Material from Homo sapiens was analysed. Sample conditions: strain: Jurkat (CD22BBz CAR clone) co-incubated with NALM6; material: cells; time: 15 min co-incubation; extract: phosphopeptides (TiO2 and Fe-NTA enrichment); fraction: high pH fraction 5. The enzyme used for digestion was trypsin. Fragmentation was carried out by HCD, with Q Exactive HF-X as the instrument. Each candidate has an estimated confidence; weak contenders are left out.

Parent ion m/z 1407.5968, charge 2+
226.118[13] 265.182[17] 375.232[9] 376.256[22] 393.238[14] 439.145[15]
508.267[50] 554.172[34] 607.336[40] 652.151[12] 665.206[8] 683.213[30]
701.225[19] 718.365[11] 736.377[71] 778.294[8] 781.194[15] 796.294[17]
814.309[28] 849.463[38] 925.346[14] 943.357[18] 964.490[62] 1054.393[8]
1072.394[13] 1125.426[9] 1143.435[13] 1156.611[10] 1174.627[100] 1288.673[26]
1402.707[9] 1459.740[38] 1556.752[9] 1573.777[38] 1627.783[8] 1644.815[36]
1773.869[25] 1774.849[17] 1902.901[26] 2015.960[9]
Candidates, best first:
* EES[Phospho]EDELEEANGNNPIDIEVDQNK[Label:2H(4)] [firm, 99%]
Modified residues: phosphorylation on S3 and a SILAC label on K24
Monoisotopic mass: 2813.1702 Da
Mass error: +3.1 ppm
Share of listed intensity explained: 79%
Bonds covered: 15 of 23
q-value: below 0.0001
Protein's organism: Homo sapiens
Precursor neutral mass: 2813.179 Da
Assigned peaks:
265.182 → y2
393.238 → y3
508.267 → y4
607.336 → y5
736.377 → y6
849.463 → y7
964.490 → y8
1174.627 → y10
1288.673 → y11
1402.707 → y12
1459.740 → y13
1573.777 → y14
1644.815 → y15
1773.869 → y16
1902.901 → y17
375.232 → y3-H2O
718.365 → y6-H2O
1156.611 → y10-H2O
1556.752 → y14-NH3
1627.783 → y15-NH3
652.151 → b5-H2O
701.225 → b6-H3PO4
781.194 → b6-H2O
814.309 → b7-H3PO4
943.357 → b8-H3PO4
1072.394 → b9-H3PO4
1143.435 → b10-H3PO4